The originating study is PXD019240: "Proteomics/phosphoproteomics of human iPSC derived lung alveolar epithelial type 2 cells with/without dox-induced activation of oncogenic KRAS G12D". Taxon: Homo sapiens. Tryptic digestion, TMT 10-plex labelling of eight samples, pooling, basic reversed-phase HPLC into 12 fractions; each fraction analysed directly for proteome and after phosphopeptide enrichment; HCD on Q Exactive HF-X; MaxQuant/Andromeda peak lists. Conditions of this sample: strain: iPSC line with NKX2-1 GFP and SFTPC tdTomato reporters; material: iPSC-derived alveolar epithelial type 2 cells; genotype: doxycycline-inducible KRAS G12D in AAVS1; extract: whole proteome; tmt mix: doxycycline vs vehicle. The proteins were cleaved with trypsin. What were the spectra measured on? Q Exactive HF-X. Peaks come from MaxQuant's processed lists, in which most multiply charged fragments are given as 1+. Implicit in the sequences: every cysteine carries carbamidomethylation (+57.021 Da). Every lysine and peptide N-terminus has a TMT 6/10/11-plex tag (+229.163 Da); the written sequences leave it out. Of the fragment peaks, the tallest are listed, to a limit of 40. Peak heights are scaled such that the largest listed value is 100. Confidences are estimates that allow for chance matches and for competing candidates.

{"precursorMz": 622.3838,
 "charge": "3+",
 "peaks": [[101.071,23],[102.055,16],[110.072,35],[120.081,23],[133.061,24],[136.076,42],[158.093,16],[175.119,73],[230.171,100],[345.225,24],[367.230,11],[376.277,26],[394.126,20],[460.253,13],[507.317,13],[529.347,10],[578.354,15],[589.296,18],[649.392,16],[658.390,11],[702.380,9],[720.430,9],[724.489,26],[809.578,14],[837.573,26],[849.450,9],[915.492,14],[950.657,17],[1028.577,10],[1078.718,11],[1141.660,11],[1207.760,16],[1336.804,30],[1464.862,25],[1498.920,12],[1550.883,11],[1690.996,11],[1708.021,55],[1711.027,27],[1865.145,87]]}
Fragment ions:
| m/z | ion |
|---|---|
| 101.071 | immonium Q |
| 102.055 | immonium E |
| 110.072 | immonium H |
| 158.093 | y1-17 |
| 175.119 | y1 |
| 230.171 | intact tag |
| 367.230 | b1 |
| 529.347 | y4 |
| 658.390 | y5 |
| 724.489 | b2 |
| 809.578 | a3 |
| 837.573 | b3 |
| 915.492 | y7 |
| 950.657 | b4 |
| 1028.577 | y8 |
| 1078.718 | b5 |
| 1141.660 | y9 |
| 1207.760 | b6 |
| 1336.804 | b7 |
| 1464.862 | b8 |
| 1498.920 | y10 |
| 1865.145 | precursor |
Peptide call: HKLIQEEQILR
Probability correct: 99%
Chemical formula: C78[13C]8H147N21[15N]2O22; Calculated mass: 1864.1300 Da; Backbone bonds with an ion: 9 of 10; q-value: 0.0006; Protein match: Tetratricopeptide repeat protein 17 (TTC17, Q96AE7); Species: Homo sapiens; Order not shown by the fragments: none